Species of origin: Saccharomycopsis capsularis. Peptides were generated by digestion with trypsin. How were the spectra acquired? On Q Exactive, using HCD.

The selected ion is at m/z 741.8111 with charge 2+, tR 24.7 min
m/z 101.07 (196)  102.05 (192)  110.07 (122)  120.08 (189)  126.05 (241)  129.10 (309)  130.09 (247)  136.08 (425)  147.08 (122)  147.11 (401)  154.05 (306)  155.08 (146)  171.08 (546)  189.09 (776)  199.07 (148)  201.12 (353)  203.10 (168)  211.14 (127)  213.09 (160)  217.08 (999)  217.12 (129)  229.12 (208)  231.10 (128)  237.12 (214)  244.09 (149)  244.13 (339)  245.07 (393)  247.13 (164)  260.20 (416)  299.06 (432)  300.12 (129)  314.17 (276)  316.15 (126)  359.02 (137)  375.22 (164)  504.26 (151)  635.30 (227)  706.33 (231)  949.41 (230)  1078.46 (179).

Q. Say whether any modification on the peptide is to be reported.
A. No modifications to list.

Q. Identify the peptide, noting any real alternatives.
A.
#1 SESTEDQAMEDIK, probability 0.99

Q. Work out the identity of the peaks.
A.
101.07,imm(Q)
102.05,imm(E)
129.10,y1-H2O+
130.09,y1-NH3+
147.11,y1+
189.09,a2+
199.07,b2-H2O+
217.08,b2+
260.20,y2+
375.22,y3+
504.26,y4+
635.30,y5+
706.33,y6+
949.41,y8+
1078.46,y9+